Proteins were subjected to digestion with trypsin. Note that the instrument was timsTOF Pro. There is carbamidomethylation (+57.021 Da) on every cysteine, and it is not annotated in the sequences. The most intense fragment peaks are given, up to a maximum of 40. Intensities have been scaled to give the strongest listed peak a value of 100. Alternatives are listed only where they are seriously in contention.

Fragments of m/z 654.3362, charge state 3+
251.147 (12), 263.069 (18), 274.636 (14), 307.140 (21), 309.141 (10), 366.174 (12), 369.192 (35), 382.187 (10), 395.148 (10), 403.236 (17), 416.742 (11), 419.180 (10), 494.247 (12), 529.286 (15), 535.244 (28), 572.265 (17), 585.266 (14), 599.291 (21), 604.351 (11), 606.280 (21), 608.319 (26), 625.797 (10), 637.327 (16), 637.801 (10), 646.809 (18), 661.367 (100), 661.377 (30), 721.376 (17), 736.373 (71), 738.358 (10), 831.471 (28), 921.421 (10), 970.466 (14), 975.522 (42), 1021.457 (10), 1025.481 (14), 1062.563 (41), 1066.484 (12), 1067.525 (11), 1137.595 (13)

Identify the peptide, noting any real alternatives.
  LHTQQQYSGSGIGLALCK (confidence 0.99)

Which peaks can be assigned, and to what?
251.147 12 b2
263.069 18 unknown
274.636 14 unknown
307.140 21 y2
309.141 10 unknown
366.174 12 unknown
369.192 35 unknown
382.187 10 unknown
395.148 10 unknown
403.236 17 unknown
416.742 11 unknown
419.180 10 unknown
494.247 12 unknown
529.286 15 unknown
535.244 28 unknown
572.265 17 unknown
585.266 14 b11-H2O++
599.291 21 unknown
604.351 11 y5
606.280 21 unknown
608.319 26 b5
625.797 10 unknown
637.327 16 unknown
637.801 10 unknown
646.809 18 unknown
661.367 100 y6
661.377 30 unknown
721.376 17 unknown
736.373 71 b6
738.358 10 unknown
831.471 28 y8
921.421 10 unknown
970.466 14 unknown
975.522 42 y10
1021.457 10 unknown
1025.481 14 b9-H2O
1062.563 41 y11
1066.484 12 unknown
1067.525 11 unknown
1137.595 13 unknown